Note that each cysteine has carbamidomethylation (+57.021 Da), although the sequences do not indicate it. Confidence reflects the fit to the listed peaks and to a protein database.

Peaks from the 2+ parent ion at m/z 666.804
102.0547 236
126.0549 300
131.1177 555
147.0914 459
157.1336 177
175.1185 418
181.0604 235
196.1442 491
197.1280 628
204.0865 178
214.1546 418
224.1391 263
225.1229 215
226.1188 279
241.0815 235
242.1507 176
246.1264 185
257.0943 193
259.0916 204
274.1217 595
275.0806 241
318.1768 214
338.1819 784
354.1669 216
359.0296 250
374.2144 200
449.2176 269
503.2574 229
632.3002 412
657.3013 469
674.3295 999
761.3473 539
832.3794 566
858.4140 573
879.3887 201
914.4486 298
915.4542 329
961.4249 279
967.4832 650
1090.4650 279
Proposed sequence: LCNSPSPQMNGK [high]
Molecular formula: C53H89N17O19S2; Calculated monoisotopic mass: 1331.5962 Da; Protein: Thrombospondin-1 (THBS1, P07996); Species: Homo sapiens; Order not shown by the fragments: L1-C2, N3-S4, P5-S6, P7-Q8, N10-K12
Annotation: y6 at 674.3295, b2 at 274.1217, y8 at 858.4140, y6-NH3 at 657.3013, y4 at 449.2176, y3 at 318.1768, a2 at 246.1264
Another precursor seems to contribute: QLEEAEEEAQR (2+, m/z 666.31): y1 at 175.1185, b2 at 242.1507, y3 at 374.2144, y4 at 503.2574, y5 at 632.3002, y6 at 761.3473, y7 at 832.3794, y8 at 961.4249, y9 at 1090.4650

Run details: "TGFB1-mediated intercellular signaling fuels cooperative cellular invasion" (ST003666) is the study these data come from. The sample material stems from Homo sapiens. Experimental condition: material: conditioned medium; strain: leader subpopulation. Protease for the digest: trypsin. Fragmentation: HCD; instrument: Thermo Orbitrap Fusion Lumos Tribrid.